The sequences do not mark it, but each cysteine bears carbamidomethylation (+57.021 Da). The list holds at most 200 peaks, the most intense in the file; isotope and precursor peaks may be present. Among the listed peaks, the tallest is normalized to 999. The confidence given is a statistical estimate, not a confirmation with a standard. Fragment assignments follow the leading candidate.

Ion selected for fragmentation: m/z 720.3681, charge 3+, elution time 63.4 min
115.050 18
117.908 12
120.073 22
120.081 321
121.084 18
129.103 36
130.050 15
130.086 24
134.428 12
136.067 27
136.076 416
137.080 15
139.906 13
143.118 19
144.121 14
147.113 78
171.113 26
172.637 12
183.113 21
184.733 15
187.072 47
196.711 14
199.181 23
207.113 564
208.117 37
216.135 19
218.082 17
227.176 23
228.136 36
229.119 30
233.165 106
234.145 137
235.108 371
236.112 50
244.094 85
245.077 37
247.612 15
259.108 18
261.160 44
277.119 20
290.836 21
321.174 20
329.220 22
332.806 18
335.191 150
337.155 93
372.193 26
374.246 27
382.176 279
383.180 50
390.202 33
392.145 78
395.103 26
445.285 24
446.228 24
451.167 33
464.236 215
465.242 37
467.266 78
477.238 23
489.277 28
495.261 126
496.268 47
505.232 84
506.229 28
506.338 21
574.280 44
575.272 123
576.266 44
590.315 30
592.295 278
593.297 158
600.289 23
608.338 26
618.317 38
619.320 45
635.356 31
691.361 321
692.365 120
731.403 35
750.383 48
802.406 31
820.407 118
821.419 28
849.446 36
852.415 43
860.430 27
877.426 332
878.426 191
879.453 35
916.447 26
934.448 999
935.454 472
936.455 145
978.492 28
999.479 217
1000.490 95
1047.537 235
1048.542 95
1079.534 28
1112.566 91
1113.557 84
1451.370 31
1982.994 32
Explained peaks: y1 at 147.113; y2 at 234.145; y3 at 335.191; y4 at 464.236; y5 at 592.295; y6 at 691.361; y7 at 820.407; y8 at 877.426; y9 at 934.448; y10 at 1047.537; b2 at 235.108; b3 at 382.176; b4 at 495.261; b5 at 608.338; b7 at 852.415; b8 at 999.479; b9 at 1112.566; y1-H2O at 129.103; y1-NH3 at 130.086; y2-H2O at 216.135; y4-H2O at 446.228; y5-H2O at 574.280; y5-NH3 at 575.272; y9-H2O at 916.447; a2 at 207.113; a4 at 467.266; int. GG at 115.050; int. LG-CO at 143.118; int. LG at 171.113; int. GE at 187.072; int. IL-CO at 199.181; int. IL at 227.176; int. VQ at 228.136; int. LD at 229.119; int. FI-CO at 233.165; int. GGE at 244.094; int. DE at 245.077; int. EF-H2O at 259.108; int. FI at 261.160; int. EF at 277.119; int. EFL-H2O at 372.193; int. FIL at 374.246; int. EFL at 390.202; int. DEF at 392.145; int. LDEF at 505.232; F immonium at 120.081; Y immonium at 136.076; F immonium 13C at 121.084; Y immonium 13C at 137.080; a2 13C at 208.117; b2 13C at 236.112; b3 13C at 383.180; y4 13C at 465.242; b4 13C at 496.268; y5 13C at 593.297; y6 13C at 692.365; y8 13C at 878.426; y9 13C at 935.454; y9 13C2 at 936.455; b8 13C at 1000.490; y10 13C at 1048.542
Best match: AYFILDEFLLGGEVQETSK
Match probability: 99%
Modifications: none
Chemical formula: C100H151N21O32
Calculated monoisotopic mass: 2158.0834 Da
Cleavages seen: 16 of 18
From protein: AP-1 complex subunit sigma-2 (AP1S2, P56377)
Organism: Homo sapiens
Measured neutral mass: 2158.082 Da

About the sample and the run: Taxon: Homo sapiens. Digestion enzyme: trypsin. Fragmentation | HCD.